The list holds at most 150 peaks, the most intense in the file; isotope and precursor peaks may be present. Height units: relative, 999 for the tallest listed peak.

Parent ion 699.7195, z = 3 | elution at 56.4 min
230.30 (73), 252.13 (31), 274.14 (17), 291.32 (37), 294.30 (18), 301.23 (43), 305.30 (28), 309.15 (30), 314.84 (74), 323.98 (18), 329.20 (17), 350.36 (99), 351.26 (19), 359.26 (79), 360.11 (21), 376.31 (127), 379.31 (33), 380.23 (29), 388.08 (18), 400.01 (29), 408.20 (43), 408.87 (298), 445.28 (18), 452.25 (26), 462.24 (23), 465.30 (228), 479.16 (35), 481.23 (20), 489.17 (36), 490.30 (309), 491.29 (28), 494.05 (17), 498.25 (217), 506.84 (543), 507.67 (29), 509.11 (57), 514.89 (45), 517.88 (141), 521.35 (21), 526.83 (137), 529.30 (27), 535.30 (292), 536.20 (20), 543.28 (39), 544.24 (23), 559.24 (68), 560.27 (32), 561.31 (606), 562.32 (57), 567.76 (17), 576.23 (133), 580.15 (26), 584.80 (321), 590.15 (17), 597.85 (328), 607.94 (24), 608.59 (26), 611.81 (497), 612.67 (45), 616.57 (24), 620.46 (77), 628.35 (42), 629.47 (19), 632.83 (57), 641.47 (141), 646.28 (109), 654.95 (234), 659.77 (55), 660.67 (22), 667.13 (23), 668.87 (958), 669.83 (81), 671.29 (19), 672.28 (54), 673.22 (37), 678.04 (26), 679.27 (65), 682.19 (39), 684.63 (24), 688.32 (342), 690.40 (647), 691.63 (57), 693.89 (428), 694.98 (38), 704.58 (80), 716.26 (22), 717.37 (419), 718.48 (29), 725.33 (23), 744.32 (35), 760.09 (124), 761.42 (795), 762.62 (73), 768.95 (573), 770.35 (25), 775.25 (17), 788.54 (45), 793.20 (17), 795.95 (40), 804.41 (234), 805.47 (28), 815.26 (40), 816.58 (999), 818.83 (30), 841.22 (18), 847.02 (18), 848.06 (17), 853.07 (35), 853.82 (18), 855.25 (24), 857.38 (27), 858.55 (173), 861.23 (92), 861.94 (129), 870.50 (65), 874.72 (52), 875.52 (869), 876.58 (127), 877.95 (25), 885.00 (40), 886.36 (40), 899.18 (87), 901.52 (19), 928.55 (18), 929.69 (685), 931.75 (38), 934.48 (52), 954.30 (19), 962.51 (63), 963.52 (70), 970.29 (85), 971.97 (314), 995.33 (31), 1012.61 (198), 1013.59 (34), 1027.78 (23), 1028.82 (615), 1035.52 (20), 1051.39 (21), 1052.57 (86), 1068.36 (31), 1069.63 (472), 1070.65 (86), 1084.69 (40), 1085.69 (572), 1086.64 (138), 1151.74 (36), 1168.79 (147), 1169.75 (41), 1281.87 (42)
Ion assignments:
376.31 y1 +K(tmt)
490.30 y2 +N
561.31 y3 +A
690.40 y4 +E
761.42 y5 +A
875.52 y6 +N
1012.61 y7 +H
506.84 y7++
1069.63 y8 +G
535.30 y8++
1168.79 y9 +V
584.80 y9++
1281.87 y10 +I
641.47 y10++
899.18 y16++
301.23 b1 +(tmt)-A
559.24 b4 +SGN
646.28 b5 +S
717.37 b6 +A
816.58 b7 +V
408.87 b7++
929.69 b8 +I
465.30 b8++
1028.82 b9 +V
1085.69 b10 +G
611.81 b11++ +H
668.87 b12++ +N
704.58 b13++ +A
768.95 b14++ +E
804.41 b15++ +A
858.55 y6-NH3
1052.57 y8-NH3
760.09 b14-H2O++
693.89 prec-H2O+++
491.29 y2 M+1
560.27 b4 M+1
562.32 y3 M+1
718.48 b6 M+1
876.58 y6 M+1
1013.59 y7 M+1
1070.65 y8 M+1
1086.64 b10 M+1
1169.75 y9 M+1
Call: (tmt)-ASGNSAVIVGHNAEANK(tmt) [99%]
Matched intensity: 71%; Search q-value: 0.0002; Protein: 60S ribosomal protein L8-3 (PAPYR_2809, A0ABQ8UP62); Position in protein: 622-638; Species: Paratrimastix pyriformis; Precursor neutral mass: 2096.137 Da

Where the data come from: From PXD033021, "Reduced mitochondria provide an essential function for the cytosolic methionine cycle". In terms of species, the sample is from Paratrimastix pyriformis. Peptides were produced with trypsin as the protease. The instrument in this experiment was Orbitrap Fusion; ions were fragmented by CID. Fragment tolerance: 0.5 m/z.